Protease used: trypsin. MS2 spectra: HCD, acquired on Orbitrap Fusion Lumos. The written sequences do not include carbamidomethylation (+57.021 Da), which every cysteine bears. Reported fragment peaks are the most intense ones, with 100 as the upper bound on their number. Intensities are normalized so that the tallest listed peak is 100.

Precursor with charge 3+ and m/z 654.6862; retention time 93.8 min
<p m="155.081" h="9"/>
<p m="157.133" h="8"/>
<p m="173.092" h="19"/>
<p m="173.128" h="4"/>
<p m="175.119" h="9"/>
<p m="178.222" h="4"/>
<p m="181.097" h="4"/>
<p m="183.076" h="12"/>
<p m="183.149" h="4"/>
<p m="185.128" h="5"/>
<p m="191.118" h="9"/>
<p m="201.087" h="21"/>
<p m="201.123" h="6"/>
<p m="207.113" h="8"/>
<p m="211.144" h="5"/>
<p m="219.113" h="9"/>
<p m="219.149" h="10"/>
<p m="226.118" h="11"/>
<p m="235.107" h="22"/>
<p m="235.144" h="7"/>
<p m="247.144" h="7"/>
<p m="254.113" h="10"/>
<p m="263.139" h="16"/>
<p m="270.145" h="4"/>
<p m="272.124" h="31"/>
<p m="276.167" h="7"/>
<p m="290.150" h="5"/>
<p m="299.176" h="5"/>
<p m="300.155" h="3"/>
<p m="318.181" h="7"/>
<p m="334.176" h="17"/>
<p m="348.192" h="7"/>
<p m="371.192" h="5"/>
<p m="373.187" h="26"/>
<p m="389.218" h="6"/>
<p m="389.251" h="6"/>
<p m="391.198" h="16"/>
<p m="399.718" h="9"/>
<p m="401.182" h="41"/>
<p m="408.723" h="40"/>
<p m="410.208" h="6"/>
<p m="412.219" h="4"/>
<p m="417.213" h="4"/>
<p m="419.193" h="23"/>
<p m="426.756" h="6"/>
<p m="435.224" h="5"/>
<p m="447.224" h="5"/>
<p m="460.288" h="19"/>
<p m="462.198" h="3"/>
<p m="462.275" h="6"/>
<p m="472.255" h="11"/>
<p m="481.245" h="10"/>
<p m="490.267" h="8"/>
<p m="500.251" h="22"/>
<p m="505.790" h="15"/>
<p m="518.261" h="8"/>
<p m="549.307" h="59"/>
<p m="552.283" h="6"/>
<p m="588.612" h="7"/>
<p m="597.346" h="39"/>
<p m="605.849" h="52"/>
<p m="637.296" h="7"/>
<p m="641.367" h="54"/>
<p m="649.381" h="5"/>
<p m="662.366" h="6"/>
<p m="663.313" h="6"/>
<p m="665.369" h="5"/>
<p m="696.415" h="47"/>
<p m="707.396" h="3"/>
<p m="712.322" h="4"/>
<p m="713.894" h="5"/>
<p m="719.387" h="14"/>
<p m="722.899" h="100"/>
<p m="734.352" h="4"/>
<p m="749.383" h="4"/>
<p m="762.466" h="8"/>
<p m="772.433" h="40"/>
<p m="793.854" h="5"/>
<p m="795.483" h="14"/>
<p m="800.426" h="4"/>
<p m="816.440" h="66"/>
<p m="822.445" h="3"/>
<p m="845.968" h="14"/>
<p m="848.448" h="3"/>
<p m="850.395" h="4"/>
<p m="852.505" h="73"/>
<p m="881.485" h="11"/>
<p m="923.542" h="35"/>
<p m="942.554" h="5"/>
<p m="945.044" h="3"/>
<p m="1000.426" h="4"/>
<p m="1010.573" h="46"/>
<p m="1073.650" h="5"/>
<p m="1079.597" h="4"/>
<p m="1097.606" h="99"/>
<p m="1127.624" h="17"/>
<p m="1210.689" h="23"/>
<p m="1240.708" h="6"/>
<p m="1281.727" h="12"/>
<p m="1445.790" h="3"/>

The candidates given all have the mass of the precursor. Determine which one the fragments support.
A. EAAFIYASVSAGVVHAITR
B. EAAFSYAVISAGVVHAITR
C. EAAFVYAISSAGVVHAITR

C; EAAFVYAISSAGVVHAITR.

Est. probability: 0.99
Peak identities: 157.133: internal AI-CO, 173.092: a2, 173.128: internal IS-CO, 175.119: y1, 183.076: b2-H2O, 185.128: internal AI, 191.118: internal AF-CO, 201.087: b2, 201.123: internal IS, 207.113: internal YA-CO, 219.113: internal AF, 219.149: internal FV-CO, 235.107: internal YA, 235.144: internal VY-CO, 247.144: internal FV, 254.113: b3-H2O, 263.139: internal VY, 272.124: b3, 276.167: y2, 290.150: internal AAF, 299.176: y5(2+), 318.181: internal AFV, 334.176: internal VYA, 348.192: internal YAI, 389.218: internal AAFV, 389.251: y3, 391.198: a4, 401.182: b4-H2O, 410.208: internal FVY, 419.193: b4, 426.756: y8(2+), 435.224: internal YAIS, 460.288: y4, 462.275: y9(2+), 481.245: internal AFVY, 490.267: a5, 500.251: b5-H2O, 505.790: y10(2+), 518.261: b5, 549.307: y11(2+), 597.346: y5, 605.849: y12(2+), 641.367: y13(2+), 663.313: b6-H2O, 696.415: y6, 713.894: y14-H2O(2+), 722.899: y14(2+), 734.352: b7-H2O, 772.433: y15(2+), 795.483: y7, 845.968: y16(2+), 852.505: y8, 881.485: y17(2+), 923.542: y9, 1010.573: y10, 1079.597: y11-H2O, 1097.606: y11, 1210.689: y12, 1281.727: y13